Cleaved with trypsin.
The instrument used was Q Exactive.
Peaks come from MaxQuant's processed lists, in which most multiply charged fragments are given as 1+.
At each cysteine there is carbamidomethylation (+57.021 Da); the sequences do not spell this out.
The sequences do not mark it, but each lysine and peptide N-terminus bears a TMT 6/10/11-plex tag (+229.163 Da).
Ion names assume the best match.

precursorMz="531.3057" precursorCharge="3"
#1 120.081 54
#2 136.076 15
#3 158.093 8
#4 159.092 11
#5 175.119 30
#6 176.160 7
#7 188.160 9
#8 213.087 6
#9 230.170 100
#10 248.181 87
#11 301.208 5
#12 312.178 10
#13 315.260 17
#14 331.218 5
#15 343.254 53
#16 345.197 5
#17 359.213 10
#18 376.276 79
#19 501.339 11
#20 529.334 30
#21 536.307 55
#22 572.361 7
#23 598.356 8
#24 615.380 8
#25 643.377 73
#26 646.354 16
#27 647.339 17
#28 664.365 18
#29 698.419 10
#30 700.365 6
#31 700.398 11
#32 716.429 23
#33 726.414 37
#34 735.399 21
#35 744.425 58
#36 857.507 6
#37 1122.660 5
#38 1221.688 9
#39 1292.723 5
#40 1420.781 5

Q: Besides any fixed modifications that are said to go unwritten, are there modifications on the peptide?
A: No, nothing to report.

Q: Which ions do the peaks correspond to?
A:
y1 +K: 376.276
y2 +C: 536.307
y3 +Q: 664.365
y4 +A: 735.399
b1 +L: 343.254
b2 +W: 529.334
b3 +N: 643.377
b4 +T: 744.425
b5 +L: 857.507
y3-H2O: 646.354
y3-NH3: 647.339
b4-H2O: 726.414
a1: 315.260
a2: 501.339
a3: 615.380
a4: 716.429
imm W: 159.092
intact tag: 230.170

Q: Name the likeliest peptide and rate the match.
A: LWNTLAQCK
ID confidence: high, 99%
Runners-up: n/a